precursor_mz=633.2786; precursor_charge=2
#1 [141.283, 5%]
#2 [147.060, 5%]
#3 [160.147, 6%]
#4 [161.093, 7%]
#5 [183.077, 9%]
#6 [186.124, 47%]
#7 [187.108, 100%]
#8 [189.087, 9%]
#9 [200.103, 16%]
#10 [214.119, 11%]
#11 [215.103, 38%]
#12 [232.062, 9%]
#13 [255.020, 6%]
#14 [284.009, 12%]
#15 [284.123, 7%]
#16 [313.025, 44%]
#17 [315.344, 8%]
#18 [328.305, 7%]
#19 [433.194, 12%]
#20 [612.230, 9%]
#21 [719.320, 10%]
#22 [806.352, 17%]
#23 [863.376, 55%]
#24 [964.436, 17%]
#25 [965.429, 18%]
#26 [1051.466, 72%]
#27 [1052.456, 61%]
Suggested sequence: N(+0.98)VSTGSAENEEK (prob. 0.90)
Molecular formula: C49H80N14O25 | Share of listed intensity explained: 54% | Bonds covered: 5 of 11 | Source protein: C-Jun-amino-terminal kinase-interacting protein 4 (SPAG9, O60271) | Taxon: Homo sapiens
Peak labels:
internal ST-CO 161.093
a2 187.108
internal ST 189.087
b2 215.103
b3-H2O 284.123
y6 719.320
y7 806.352
y8 863.376
y9 964.436
y10 1051.466

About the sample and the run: Organism of origin: Homo sapiens. Digestion enzyme: trypsin. MS2 fragmentation method: HCD.